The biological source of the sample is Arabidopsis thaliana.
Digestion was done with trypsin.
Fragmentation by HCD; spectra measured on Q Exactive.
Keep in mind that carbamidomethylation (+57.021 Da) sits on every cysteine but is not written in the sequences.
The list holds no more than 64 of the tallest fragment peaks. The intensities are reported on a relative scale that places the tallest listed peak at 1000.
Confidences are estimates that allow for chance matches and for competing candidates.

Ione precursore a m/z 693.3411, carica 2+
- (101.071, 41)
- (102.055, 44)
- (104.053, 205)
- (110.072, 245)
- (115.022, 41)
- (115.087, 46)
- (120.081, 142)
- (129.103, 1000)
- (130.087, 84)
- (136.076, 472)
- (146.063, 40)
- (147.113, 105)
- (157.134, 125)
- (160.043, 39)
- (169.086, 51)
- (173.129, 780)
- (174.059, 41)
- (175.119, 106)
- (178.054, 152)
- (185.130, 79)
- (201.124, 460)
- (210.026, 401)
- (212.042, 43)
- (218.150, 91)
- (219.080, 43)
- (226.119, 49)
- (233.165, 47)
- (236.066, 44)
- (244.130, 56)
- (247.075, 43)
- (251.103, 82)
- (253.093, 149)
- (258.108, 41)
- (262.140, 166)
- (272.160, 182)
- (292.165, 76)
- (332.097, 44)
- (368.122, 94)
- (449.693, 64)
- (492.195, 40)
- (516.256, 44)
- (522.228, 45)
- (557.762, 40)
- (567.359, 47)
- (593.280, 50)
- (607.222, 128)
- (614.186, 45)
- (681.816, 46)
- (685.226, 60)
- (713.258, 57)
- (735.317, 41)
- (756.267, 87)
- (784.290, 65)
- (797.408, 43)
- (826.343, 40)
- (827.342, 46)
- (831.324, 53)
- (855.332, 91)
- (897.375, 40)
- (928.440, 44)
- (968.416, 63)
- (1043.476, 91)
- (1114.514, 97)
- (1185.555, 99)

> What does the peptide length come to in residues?
13 residues long.

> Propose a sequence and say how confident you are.
SLAADMDDHVLKA
Assignment confidence: firm, 99%
Close rivals: none found

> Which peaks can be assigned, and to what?
104.053 imm M, 110.072 imm H, 173.129 a2, 201.124 b2, 218.150 y2, 258.108 int. AAD, 272.160 b3, 557.762 y10(2+), 567.359 y5, 593.280 y11(2+), 797.408 y7, 928.440 y8, 1043.476 y9, 1114.514 y10, 1185.555 y11

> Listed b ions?
b2 and b3.